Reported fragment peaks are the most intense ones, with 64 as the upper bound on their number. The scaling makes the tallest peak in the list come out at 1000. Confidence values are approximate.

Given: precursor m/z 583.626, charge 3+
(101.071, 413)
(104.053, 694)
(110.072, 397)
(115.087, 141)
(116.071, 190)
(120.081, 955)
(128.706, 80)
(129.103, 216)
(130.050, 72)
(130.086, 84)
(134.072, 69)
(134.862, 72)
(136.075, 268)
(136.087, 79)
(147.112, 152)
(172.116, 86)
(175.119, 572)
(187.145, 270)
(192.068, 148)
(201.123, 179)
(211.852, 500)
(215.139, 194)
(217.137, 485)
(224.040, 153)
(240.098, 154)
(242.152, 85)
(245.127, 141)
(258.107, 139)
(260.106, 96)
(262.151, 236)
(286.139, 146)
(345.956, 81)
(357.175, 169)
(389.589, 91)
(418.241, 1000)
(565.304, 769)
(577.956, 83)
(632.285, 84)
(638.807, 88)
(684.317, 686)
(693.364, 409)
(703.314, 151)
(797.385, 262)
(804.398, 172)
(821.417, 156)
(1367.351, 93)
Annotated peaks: 175.119: y1, 262.151: y2, 418.241: y4, 565.304: y5, 693.364: y6, 821.417: y7, 684.317: b6, 245.127: y2-NH3, 804.398: y7-NH3, 577.956: prec-NH3 3+, 260.106: int. MQ, 357.175: int. NEL, 101.071: immonium Q, 104.053: immonium M, 120.081: immonium F
ID: IPTENELMQQFGVSR
Conf.: confident, 99%
Also possible: none found
Calculated monoisotopic mass: 1747.8563 Da
Bond coverage: 7 of 14
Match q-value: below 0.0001

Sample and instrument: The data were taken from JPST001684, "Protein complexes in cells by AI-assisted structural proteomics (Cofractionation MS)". The sample was obtained from Bacillus subtilis subsp. subtilis str. 168. Experimental condition: strain: 168. The digestion used trypsin. Acquisition instrument: Q Exactive.